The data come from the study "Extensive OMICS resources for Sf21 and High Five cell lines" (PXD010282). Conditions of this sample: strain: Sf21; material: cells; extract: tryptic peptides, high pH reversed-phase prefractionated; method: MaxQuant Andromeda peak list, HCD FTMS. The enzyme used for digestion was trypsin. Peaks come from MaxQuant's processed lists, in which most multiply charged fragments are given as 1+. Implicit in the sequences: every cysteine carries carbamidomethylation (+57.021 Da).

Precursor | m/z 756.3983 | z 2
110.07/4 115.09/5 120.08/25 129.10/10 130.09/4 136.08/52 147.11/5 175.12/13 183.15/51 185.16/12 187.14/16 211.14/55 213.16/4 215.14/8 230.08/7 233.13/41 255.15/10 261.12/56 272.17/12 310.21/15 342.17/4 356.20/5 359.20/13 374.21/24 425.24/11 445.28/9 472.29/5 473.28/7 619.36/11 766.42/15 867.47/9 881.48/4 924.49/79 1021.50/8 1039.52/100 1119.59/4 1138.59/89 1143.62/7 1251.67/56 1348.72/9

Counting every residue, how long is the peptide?
Peptide length = 13 residues.

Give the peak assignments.
| m/z | ion |
|---|---|
| 175.12 | y1 |
| 272.17 | y2 |
| 359.20 | y3 |
| 472.29 | y4 |
| 619.36 | y5 |
| 766.42 | y6 |
| 867.47 | y7 |
| 924.49 | y8 |
| 1039.52 | y9 |
| 1138.59 | y10 |
| 1251.67 | y11 |
| 1348.72 | y12 |
| 261.12 | b2 |
| 374.21 | b3 |
| 473.28 | b4 |
| 255.15 | y2-NH3 |
| 342.17 | y3-NH3 |
| 356.20 | b3-H2O |
| 233.13 | a2 |
| 445.28 | a4 |
| 183.15 | internal-PL-CO |
| 185.16 | internal-LV-CO |
| 211.14 | internal-PL |
| 213.16 | internal-LV |
| 310.21 | internal-PLV |
| 425.24 | internal-PLVD |
| 120.08 | imm(F) |
| 136.08 | imm(Y) |

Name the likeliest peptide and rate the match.
YPLVDGTFFLSPR
ID confidence: 0.99
Other possibilities: none in contention

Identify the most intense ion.
That peak, m/z 1039.52, is y9: the last 9 residues (DGTFFLSPR), charge 1+.

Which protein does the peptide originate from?
Headcase protein isoform X1 (LOC118265494, A0A9R0CYZ3, Spodoptera frugiperda), residues 272 to 284; it is shared, with other genes numbering 2.

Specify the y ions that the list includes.
y1, y2, y3, y4, y5, y6, y7, y8, y9, y10, y11 and y12.

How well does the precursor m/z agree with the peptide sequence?
The theoretical m/z is 756.3983, which gives an error of 0.0 ppm.